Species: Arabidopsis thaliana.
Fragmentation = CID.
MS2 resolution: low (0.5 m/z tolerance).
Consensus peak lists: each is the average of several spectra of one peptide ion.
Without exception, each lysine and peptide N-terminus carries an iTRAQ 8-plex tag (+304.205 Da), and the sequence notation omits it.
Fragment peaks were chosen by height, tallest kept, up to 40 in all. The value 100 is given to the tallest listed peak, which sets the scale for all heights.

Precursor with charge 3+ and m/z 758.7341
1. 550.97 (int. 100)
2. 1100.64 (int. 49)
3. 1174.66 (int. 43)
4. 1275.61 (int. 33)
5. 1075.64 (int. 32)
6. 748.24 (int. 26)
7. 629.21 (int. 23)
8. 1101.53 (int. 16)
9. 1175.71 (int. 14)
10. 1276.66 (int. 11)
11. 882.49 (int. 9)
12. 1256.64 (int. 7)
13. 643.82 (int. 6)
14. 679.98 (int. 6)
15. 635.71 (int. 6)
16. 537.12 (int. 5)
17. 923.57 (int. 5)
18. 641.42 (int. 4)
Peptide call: AIVN[Deamidated]SDLGVTPNNDGDVIR, probability 0.55
Peak assignments: 550.97: y10(2+); 1100.64: y10; 1174.66: b9; 1275.61: b10; 1075.64: b8; 629.21: y12(2+) or b10-H2O(2+); 1101.53: y10 M+1; 1175.71: b9 M+1; 1276.66: b10 M+1; 1256.64: y12